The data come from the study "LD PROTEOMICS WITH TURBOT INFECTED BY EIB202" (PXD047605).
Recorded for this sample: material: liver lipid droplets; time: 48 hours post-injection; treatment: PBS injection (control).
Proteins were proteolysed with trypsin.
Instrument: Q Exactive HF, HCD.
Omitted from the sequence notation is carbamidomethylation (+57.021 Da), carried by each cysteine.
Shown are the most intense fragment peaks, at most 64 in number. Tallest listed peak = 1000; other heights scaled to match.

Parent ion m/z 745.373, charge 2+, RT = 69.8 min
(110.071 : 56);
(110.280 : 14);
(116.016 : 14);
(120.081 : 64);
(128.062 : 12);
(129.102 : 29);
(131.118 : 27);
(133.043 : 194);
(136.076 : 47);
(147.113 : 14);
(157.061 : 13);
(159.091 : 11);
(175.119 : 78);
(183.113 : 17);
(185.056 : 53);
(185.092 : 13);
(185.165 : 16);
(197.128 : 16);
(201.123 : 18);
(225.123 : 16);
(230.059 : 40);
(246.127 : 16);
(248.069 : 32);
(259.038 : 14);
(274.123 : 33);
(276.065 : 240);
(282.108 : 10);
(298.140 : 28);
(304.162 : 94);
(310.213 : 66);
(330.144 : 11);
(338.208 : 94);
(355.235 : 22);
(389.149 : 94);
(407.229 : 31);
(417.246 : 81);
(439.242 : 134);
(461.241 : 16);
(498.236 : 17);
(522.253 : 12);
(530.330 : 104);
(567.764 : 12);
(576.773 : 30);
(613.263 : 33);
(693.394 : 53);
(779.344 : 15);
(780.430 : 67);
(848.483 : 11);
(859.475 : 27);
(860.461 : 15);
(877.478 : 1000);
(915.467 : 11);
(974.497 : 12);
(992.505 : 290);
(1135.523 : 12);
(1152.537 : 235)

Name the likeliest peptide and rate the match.
(-17.03)-QLICDPSYLIER (secure, 99%)

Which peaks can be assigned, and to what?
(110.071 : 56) [none];
(110.280 : 14) [none];
(116.016 : 14) [none];
(120.081 : 64) [none];
(128.062 : 12) [none];
(129.102 : 29) [none];
(131.118 : 27) [none];
(133.043 : 194) [immonium C(cam)];
(136.076 : 47) [immonium Y];
(147.113 : 14) [none];
(157.061 : 13) [none];
(159.091 : 11) [none];
(175.119 : 78) [y1];
(183.113 : 17) [none];
(185.056 : 53) [none];
(185.092 : 13) [internal PS];
(185.165 : 16) [none];
(197.128 : 16) [a2];
(201.123 : 18) [none];
(225.123 : 16) [b2];
(230.059 : 40) [none];
(246.127 : 16) [internal IC-CO];
(248.069 : 32) [internal CD-CO];
(259.038 : 14) [none];
(274.123 : 33) [internal IC];
(276.065 : 240) [internal CD];
(282.108 : 10) [none];
(298.140 : 28) [none];
(304.162 : 94) [y2];
(310.213 : 66) [a3];
(330.144 : 11) [none];
(338.208 : 94) [b3];
(355.235 : 22) [none];
(389.149 : 94) [internal ICD];
(407.229 : 31) [none];
(417.246 : 81) [y3];
(439.242 : 134) [y7++];
(461.241 : 16) [internal PSYL];
(498.236 : 17) [b4];
(522.253 : 12) [none];
(530.330 : 104) [y4];
(567.764 : 12) [y9-H2O++];
(576.773 : 30) [y9++];
(613.263 : 33) [b5];
(693.394 : 53) [y5];
(779.344 : 15) [b7-H2O];
(780.430 : 67) [y6];
(848.483 : 11) [none];
(859.475 : 27) [y7-H2O];
(860.461 : 15) [none];
(877.478 : 1000) [y7];
(915.467 : 11) [none];
(974.497 : 12) [y8-H2O];
(992.505 : 290) [y8];
(1135.523 : 12) [none];
(1152.537 : 235) [y9]

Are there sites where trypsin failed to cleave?
Missed cleavages: none.

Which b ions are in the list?
b2, b3, b4 and b5.

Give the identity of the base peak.
m/z 877.478 is assigned as y7, that is, the last 7 residues (PSYLIER), charge 1+.